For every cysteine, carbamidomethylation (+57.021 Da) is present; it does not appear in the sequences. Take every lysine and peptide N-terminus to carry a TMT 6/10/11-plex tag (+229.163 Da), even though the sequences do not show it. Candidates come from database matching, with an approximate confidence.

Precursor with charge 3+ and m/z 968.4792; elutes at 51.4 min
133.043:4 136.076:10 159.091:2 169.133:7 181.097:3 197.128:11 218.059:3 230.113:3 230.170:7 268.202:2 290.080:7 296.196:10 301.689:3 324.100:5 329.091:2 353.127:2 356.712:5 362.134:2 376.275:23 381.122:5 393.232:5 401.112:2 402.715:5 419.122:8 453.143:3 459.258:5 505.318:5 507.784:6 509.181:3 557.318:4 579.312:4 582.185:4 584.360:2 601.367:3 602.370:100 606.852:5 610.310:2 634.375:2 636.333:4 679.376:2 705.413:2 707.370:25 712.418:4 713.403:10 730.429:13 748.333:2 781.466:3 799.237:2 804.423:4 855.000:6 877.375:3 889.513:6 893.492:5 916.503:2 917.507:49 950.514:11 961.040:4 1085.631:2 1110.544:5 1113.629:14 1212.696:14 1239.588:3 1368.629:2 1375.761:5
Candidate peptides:
#1 YWGAPIPVVYCEECGYQPEK - 0.99
Molecular formula: C128[13C]8H197N27[15N]2O37S2 | Monoisotopic mass: 2902.4076 Da | Precursor mass error: +2.8 ppm | Intensity explained: 87% | Bonds covered: 18 of 19 | From protein: Leucine--tRNA ligase (leuS, A0ABX6NDF9) | Protein positions: 432-451 | Taxon: Oceanidesulfovibrio marinus | Observed mass: 2902.416 Da | Stretches of unproven order: P7-V8
Explained peaks: 376.275: y1; 505.318: y2; 602.370: y3; 301.689: y3²⁺; 730.429: y4; 893.492: y5; 950.514: y6; 1110.544: y7; 1239.588: y8; 1368.629: y9; 393.232: b1; 579.312: b2; 636.333: b3; 707.370: b4; 804.423: b5; 917.507: b6; 1113.629: b8; 1212.696: b9; 1375.761: b10; 584.360: y3-H2O; 712.418: y4-H2O; 713.403: y4-NH3; 356.712: y4-H2O²⁺; 679.376: a4; 889.513: a6; 1085.631: a8; 169.133: int PV-CO; 197.128: int PV; 218.059: int CG; 290.080: int CE; 296.196: int PVV; 324.100: int YC; 381.122: int CGY; 401.112: int CEE-H2O; 419.122: int CEE; 453.143: int YCE; 459.258: int PVVY; 509.181: int CGYQ; 582.185: int YCEE; 748.333: int PVVYCE; 133.043: Imm-C(cam); 136.076: Imm-Y; 159.091: Imm-W; 230.170: whole tag

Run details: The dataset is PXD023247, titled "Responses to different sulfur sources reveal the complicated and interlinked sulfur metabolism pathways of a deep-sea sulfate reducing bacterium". Organism of origin: Oceanidesulfovibrio marinus. The sample: run type: fraction series; strain: CS1; material: cells. The sample was digested using trypsin. Fragmentation was carried out by HCD, with Q Exactive Plus as the instrument.